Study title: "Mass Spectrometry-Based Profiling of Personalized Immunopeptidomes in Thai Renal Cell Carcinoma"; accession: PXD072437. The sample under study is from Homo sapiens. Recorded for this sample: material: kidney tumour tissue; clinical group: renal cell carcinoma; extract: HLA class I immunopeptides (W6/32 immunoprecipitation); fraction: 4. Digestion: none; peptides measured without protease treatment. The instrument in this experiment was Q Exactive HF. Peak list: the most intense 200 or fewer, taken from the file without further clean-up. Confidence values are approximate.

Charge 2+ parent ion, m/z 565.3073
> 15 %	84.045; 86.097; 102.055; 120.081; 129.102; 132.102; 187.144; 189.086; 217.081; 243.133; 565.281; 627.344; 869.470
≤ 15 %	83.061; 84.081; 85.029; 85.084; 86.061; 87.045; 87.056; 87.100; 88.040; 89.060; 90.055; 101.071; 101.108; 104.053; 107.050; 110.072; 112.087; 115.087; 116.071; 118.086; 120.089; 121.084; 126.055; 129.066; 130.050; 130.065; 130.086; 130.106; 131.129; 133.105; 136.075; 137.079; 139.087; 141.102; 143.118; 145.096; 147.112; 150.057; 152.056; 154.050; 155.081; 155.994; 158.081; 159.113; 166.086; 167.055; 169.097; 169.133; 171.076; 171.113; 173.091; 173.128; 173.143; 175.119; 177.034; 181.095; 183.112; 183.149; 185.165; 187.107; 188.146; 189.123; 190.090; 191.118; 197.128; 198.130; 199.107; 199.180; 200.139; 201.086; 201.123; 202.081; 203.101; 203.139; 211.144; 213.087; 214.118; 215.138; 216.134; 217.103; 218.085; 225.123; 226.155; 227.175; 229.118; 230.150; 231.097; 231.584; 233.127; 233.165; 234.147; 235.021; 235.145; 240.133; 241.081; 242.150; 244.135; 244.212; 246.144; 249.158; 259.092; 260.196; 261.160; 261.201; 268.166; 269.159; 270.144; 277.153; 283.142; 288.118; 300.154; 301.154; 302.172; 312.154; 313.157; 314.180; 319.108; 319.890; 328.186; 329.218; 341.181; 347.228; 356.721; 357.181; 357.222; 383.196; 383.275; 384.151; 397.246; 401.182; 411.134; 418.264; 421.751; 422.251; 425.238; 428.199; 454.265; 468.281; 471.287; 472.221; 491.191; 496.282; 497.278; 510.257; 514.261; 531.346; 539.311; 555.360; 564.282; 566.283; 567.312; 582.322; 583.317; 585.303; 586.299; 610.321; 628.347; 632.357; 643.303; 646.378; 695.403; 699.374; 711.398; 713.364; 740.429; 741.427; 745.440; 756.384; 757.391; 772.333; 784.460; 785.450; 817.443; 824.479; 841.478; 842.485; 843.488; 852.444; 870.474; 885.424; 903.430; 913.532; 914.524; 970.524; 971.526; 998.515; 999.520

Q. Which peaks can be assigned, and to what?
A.
ion	m/z
immonium E-H2O	84.05
immonium K-NH3	84.08
immonium K-NH3 M+1	85.08
immonium L/I	86.10
immonium L/I M+1	87.10
immonium D	88.04
immonium K	101.11
immonium E	102.06
y1+	132.10
y1+ M+1	133.11
a2+	189.09
a2+ M+1	190.09
b2+	217.08
b2+ M+1	218.09
y2+	260.20
y2+ M+1	261.20
internal APV	268.17
b3+	288.12
internal DLA	300.15
internal DLA M+1	301.15
internal PVD	312.15
internal PVD M+1	313.16
internal VDL	328.19
y3-H2O+	329.22
y3+	347.23
y4+	418.26
y8++	421.75
y8++ M+1	422.25
internal PVDL	425.24
y5+	531.35
y6+	646.38
y7+	745.44
y8-H2O+	824.48
y9+	913.53
b10+	998.52
b10+ M+1	999.52

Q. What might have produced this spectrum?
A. SEAPVDLASKL
Conf.: high

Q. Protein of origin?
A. TERF1-interacting nuclear factor 2 (TINF2, Q9BSI4), residues 122 to 132.

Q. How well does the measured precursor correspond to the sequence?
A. Error in ppm: -2.3 (calculated m/z 565.3086).

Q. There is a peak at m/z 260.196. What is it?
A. Peak at m/z 260.196, assigned y2+: the last 2 residues (KL), charge 1+.

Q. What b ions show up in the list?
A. b2, b3 and b10.